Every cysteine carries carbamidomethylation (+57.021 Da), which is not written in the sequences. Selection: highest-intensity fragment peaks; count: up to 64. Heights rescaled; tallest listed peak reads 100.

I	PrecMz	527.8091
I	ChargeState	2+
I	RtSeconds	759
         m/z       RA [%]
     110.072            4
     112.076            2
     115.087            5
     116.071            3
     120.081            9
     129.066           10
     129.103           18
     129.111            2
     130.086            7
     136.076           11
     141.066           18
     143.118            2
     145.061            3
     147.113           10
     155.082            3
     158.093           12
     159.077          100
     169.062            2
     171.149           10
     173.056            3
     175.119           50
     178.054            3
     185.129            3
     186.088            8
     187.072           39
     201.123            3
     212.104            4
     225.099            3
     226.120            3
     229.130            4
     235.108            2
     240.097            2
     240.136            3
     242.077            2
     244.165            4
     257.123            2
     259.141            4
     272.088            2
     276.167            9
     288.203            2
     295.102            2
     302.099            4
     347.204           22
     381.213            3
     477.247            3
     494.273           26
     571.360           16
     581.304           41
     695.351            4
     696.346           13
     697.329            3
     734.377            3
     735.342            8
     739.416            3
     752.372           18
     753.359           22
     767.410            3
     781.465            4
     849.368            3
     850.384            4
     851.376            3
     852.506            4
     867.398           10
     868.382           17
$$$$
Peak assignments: 175.119 (y1 +R), 288.203 (y2 +L), 571.360 (y5 +PVS), 129.066 (b2 +AG), 186.088 (b3 +G), 257.123 (b4 +A), 581.304 (b7 +ARP), 767.410 (b9 +VS), 781.465 (y7-NH3), 852.506 (y8-NH3), 158.093 (a3), 229.130 (a4)
Proposed peptides:
1. AGGAARPVSLR [99%]
Elemental formula: C44H79N17O13
Monoisotopic mass: 1053.6043 Da
Backbone bonds with an ion: 7 of 10
Protein match: Sterile alpha motif domain-containing protein 1 (SAMD1, Q6SPF0)
Protein positions: 242-252

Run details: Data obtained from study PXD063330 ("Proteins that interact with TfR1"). Species of origin: Homo sapiens. Sample details: material: cell lysate immunoprecipitate; genotype: stable Flag-TfR1 expression; treatment: anti-Flag pull-down (bait Flag-TfR1); extract: anti-Flag immunoprecipitation, gel-excised tryptic digest. Digestion was done with trypsin. Acquired on Q Exactive with HCD.